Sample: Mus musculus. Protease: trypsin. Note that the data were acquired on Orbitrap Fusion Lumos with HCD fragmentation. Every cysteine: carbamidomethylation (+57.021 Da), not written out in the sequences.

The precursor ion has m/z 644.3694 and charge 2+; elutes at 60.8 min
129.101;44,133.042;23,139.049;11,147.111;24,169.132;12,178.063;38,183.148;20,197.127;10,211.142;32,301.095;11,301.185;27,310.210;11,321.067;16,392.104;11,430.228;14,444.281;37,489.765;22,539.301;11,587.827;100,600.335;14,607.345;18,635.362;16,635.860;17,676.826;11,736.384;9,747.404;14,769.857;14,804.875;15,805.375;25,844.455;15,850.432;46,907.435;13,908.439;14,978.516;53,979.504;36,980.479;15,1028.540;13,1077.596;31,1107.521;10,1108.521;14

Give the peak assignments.
147.11 is y1 +K | 444.28 is y4 +PSI | 607.35 is y5 +Y | 736.38 is y6 +E | 850.43 is y7 +N | 978.52 is y8 +K | 489.77 is y8^2 | 1077.60 is y9 +V | 539.30 is y9^2 | 587.83 is y10^2 +P | 211.14 is b2 +LP | 310.21 is b3 +V | 844.46 is b7 | 1028.54 is b9 +PS | 129.10 is y1-H2O | 183.15 is a2 | 635.36 is precursor-H2O^2 | 635.86 is precursor-NH3^2 | 169.13 is PV-CO internal | 197.13 is PV internal

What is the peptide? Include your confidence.
LPVKNEYPSIK
Confidence: almost certain, 99%
Lower-ranked matches: none found
Apparently also in the isolation window: CCAADDKEACFAVEGPK, 3+, precursor 643.27. Ions: 301.19 is y3 | 321.07 is b2 | 392.10 is b3 | 430.23 is y4 | 600.34 is y6 | 747.40 is y7 | 907.44 is y8